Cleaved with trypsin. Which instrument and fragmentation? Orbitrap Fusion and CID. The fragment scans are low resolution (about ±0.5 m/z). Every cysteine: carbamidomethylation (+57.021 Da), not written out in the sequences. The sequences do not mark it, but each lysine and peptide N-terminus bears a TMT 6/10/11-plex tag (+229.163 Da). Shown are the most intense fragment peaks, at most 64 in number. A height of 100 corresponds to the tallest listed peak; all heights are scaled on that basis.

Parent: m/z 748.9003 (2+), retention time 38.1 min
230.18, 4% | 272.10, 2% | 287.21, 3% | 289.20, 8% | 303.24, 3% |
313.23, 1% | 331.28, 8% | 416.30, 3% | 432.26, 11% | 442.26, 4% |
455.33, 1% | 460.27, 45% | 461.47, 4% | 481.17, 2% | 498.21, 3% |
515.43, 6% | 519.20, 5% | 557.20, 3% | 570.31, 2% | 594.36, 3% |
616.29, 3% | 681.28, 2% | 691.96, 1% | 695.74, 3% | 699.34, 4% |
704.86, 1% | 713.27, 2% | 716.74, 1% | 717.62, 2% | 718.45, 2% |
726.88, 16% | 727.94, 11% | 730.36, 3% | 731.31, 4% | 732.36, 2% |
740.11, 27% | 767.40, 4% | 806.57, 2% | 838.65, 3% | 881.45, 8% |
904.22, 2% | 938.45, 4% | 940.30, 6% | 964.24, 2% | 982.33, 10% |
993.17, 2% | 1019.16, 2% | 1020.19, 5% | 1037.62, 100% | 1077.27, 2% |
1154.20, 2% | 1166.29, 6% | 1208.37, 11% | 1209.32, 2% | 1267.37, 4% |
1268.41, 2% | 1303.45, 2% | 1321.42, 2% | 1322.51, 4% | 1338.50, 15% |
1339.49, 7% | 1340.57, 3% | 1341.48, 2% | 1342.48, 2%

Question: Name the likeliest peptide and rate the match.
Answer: TEPPLNTPENR
Match confidence: 99%
Other candidates: -

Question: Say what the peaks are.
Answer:
289.20 y2
616.29 y5
730.36 y6
940.30 y8
1037.62 y9
519.20 y9++
331.28 b1
460.27 b2
557.20 b3
767.40 b5
881.45 b6
982.33 b7
1208.37 b9
1322.51 b10
272.10 y2-NH3
498.21 y4-NH3
713.27 y6-NH3
442.26 b2-H2O
303.24 a1
432.26 a2
740.11 prec-H2O++
1209.32 b9 isotope